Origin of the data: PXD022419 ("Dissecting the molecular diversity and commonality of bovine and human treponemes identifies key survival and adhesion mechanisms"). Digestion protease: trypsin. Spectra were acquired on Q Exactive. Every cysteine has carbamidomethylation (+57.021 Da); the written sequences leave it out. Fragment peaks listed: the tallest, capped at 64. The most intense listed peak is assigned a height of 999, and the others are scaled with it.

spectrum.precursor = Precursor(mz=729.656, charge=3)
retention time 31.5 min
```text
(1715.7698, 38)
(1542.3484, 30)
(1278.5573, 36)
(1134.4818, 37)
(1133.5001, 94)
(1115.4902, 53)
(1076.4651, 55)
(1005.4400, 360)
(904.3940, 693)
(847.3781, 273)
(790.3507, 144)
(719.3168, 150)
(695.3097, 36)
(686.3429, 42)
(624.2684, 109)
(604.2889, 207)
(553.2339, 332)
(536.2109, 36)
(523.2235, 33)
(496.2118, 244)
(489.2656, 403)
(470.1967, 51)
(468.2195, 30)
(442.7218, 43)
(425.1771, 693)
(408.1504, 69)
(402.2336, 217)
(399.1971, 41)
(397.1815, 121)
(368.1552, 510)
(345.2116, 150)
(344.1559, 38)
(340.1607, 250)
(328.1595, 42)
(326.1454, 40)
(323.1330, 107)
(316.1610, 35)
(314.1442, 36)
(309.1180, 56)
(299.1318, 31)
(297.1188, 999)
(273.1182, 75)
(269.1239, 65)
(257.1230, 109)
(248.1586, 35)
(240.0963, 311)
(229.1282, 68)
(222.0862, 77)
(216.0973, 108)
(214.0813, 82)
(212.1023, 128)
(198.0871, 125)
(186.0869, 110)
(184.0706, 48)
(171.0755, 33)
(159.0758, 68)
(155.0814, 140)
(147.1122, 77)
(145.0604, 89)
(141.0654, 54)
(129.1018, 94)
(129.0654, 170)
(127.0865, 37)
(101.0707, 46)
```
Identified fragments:
147.11 → y1
248.16 → y2
345.21 → y3
402.23 → y4
489.27 → y5
604.29 → y6
719.32 → y7
790.35 → y8
847.38 → y9
904.39 → y10
1005.44 → y11
1076.47 → y12
1133.50 → y13
240.10 → b2
297.12 → b3
368.16 → b4
425.18 → b5
496.21 → b6
553.23 → b7
624.27 → b8
695.31 → b9
129.10 → y1-18
1115.49 → y13-18
222.09 → b2-18
408.15 → b5-17
536.21 → b7-17
212.10 → a2
269.12 → a3
340.16 → a4
397.18 → a5
468.22 → a6
127.09 → internal-GP-28
129.07 → internal-GA
141.07 → internal-SA-18
145.06 → internal-GS
155.08 → internal-GP
159.08 → internal-SA
186.09 → internal-QG
198.09 → internal-AGS-18
216.10 → internal-AGS
257.12 → internal-QGA
273.12 → internal-GSAG
314.14 → internal-QGAG
101.07 → immonium Q
First choice: [Gln->pyro-Glu]-QQGAGAGAAGSAGSGATGGADDSGPTK
Conf.: 0.99
Molecular formula: C85H135N29O39
Monoisotopic mass: 2185.9472 Da
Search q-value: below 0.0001
Order not fixed by the main ion series: Q1-Q2, G10-S14